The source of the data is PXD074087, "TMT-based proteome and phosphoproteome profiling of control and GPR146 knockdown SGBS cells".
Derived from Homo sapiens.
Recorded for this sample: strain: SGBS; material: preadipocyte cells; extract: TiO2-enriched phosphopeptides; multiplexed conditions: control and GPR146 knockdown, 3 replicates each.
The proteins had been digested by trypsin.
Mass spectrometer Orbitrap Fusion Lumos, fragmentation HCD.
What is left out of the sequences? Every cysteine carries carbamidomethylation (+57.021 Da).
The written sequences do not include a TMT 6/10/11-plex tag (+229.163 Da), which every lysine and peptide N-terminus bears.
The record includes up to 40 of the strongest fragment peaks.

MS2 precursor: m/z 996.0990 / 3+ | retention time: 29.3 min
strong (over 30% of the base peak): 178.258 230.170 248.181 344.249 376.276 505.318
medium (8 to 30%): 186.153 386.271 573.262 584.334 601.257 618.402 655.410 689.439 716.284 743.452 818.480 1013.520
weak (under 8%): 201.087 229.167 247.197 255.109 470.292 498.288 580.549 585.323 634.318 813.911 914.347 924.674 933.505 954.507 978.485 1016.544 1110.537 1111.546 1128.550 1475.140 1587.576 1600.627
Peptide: RES[+79.9663]VAS[+79.9663]GDDRAEEDM[+15.9949]DEAIEK
Confidence: probable
Chemical formula: C108[13C]8H192N30[15N]2O53P2S
Error: +1.1 ppm
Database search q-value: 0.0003
What each peak is: 230.17 (whole tag); 505.32 (y2); 376.28 (y1); 386.27 (b1); 818.48 (y5); 584.33 (b3-H3PO4); 689.44 (y4); 618.40 (y3); 933.51 (y6); 1016.54 (y7-CH4SO); 498.29 (b2-NH3)